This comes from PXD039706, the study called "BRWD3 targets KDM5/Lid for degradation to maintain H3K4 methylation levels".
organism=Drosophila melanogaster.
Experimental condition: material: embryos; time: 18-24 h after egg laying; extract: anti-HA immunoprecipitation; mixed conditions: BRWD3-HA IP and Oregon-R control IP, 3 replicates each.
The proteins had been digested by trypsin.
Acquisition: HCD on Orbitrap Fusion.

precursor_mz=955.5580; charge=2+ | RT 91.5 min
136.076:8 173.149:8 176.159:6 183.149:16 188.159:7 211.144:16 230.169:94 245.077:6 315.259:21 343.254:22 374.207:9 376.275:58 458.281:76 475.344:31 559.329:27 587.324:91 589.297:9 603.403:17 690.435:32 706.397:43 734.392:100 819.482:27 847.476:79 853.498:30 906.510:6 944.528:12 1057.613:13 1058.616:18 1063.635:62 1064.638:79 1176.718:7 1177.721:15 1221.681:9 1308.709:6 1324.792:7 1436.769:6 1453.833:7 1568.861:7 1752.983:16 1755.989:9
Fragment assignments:
* 376.275 = y1 +K[TMT6plex]
* 475.344 = y2 +V
* 603.403 = y3 +Q
* 690.435 = y4 +S
* 853.498 = y5 +Y
* 1063.635 = y7 +PI
* 1176.718 = y8 +L
* 343.254 = b1 +[TMT6plex]-L
* 458.281 = b2 +D
* 587.324 = b3 +E
* 734.392 = b4 +F
* 847.476 = b5 +L
* 944.528 = b6 +P
* 1057.613 = b7 +I
* 315.259 = a1
* 559.329 = a3
* 706.397 = a4
* 819.482 = a5
* 183.149 = int. LP-CO
* 211.144 = int. LP
* 245.077 = int. DE
* 374.207 = int. PIY
* 589.297 = int. PIYSQ
* 136.076 = imm(Y)
* 230.169 = whole tag
* 1064.638 = y7 M+1
Possible sequences:
* [TMT6plex]-LDEFLPIYSQVK[TMT6plex] (prob. 99%)
Modified residues: a TMT 6/10/11-plex tag on the N-terminus and a TMT 6/10/11-plex tag on K12; Formula: C85[13C]8H146N16[15N]2O24; Monoisotopic mass: 1909.0966 Da; Error: +2.5 ppm; Explained intensity: 89%; Residues the ladder does not order: none